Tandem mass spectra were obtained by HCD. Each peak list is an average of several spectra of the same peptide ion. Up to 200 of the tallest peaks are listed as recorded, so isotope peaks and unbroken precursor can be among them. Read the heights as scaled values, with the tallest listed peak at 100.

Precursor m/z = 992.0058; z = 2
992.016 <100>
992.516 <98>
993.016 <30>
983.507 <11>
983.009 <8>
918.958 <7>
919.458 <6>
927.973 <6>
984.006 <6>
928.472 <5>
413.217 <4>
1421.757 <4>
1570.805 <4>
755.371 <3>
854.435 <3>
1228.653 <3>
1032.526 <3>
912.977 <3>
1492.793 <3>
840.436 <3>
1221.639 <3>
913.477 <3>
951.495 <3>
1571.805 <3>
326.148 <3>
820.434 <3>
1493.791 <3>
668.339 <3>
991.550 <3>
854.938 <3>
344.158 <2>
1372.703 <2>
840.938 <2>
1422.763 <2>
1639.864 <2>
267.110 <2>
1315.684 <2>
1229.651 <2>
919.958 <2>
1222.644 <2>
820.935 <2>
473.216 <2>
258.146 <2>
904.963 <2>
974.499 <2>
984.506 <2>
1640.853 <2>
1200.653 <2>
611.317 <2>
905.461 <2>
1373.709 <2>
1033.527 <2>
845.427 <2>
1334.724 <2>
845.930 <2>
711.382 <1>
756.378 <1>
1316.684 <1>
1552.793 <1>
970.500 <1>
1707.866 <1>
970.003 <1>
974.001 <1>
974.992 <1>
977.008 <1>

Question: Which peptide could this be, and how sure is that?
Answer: SAGGAFASINRPVSGPTHEK [confident, 99%]

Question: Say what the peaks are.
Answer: 258.146 -> y(2)-H2O; 267.110 -> int(HE); 326.148 -> b(5)-H2O; 344.158 -> b(5); 413.217 -> y(3); 473.216 -> b(6)-H2O; 611.317 -> y(5); 668.339 -> y(6); 711.382 -> y(13)++; 755.371 -> y(7); 756.378 -> y(7) 13C; 820.434 -> y(15)++; 820.935 -> y(15)++ 13C; 845.427 -> b(18)-H2O++; 845.930 -> b(18)-H2O++ 13C; 854.435 -> y(8); 912.977 -> y(18)++; 913.477 -> y(18)++ 13C; 918.958 -> b(19)++; 919.458 -> b(19)++ 13C; 919.958 -> b(19)++ 13C2; 951.495 -> y(9); 983.009 -> precursor-H2O++; 983.507 -> precursor-H2O++ 13C; 984.006 -> precursor-H2O++ 13C2; 984.506 -> precursor-H2O++ 13C3; 992.016 -> precursor++; 992.516 -> precursor++ 13C; 993.016 -> precursor++ 13C2; 1032.526 -> b(11); 1033.527 -> b(11) 13C; 1200.653 -> a(13); 1221.639 -> y(11); 1222.644 -> y(11) 13C; 1228.653 -> b(13); 1229.651 -> b(13) 13C; 1315.684 -> b(14); 1316.684 -> b(14) 13C; 1334.724 -> y(12); 1372.703 -> b(15); 1373.709 -> b(15) 13C; 1421.757 -> y(13); 1422.763 -> y(13) 13C; 1492.793 -> y(14); 1493.791 -> y(14) 13C; 1552.793 -> b(17)-H2O; 1570.805 -> b(17); 1571.805 -> b(17) 13C; 1639.864 -> y(15); 1640.853 -> y(15) 13C; 1707.866 -> b(18)

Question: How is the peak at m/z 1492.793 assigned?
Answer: You are looking at y(14) at m/z 1492.793, which corresponds to the last 14 residues (ASINRPVSGPTHEK), charge 1+.

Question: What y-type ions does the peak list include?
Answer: y3, y5, y6, y7, y8, y9, y11, y12, y13, y14, y15 and y18.

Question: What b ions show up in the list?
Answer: b5, b11, b13, b14, b15, b17, b18 and b19.